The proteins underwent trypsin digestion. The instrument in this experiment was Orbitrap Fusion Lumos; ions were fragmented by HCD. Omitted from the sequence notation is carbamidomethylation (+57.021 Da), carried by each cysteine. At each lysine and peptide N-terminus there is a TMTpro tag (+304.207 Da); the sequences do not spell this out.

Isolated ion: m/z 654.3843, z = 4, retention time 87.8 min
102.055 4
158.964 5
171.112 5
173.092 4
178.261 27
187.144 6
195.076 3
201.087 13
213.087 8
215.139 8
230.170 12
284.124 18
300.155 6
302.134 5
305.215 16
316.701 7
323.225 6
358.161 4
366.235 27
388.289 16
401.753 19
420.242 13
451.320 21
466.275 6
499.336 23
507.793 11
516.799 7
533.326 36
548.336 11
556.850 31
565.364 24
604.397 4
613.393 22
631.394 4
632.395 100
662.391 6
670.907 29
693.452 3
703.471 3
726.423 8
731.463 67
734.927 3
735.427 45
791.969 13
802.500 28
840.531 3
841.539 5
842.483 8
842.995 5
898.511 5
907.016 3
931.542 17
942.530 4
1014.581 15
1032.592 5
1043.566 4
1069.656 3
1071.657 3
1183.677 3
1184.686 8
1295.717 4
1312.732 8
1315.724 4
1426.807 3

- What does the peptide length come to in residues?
  Length: 15 residues.

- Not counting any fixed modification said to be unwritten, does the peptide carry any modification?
  Negative.

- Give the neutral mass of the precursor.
  The calculation (m/z − 1.00728) × 4 returns 2613.508 Da.

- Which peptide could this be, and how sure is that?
  DIVVAETLEDLDKNK (0.99)

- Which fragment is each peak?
  imm E at 102.06, int. VA at 171.11, int. AE-CO at 173.09, int. TL-CO at 187.14, int. AE at 201.09, int. TL at 215.14, int. AET-H2O at 284.12, int. VAE at 300.16, int. AET at 302.13, intact tag at 305.22, int. LED at 358.16, b1 at 420.24, y1 at 451.32, y3++ at 499.34, b2 at 533.33, y2-NH3 at 548.34, y4++ at 556.85, y2 at 565.36, a3 at 604.40, y5++ at 613.39, b3 at 632.40, y6-NH3++ at 662.39, y6++ at 670.91, a4 at 703.47, y7-H2O++ at 726.42, b4 at 731.46, y7++ at 735.43, y8++ at 791.97, b5 at 802.50, y10++ at 907.02, b6 at 931.54, y11++ at 942.53, b7-H2O at 1014.58, b7 at 1032.59

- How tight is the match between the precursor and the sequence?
  Referenced to the computed m/z of 654.3834, the error is +1.3 ppm.

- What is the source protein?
  Reticulocalbin-3 (Rcn3, Q8BH97), residues 202 to 216.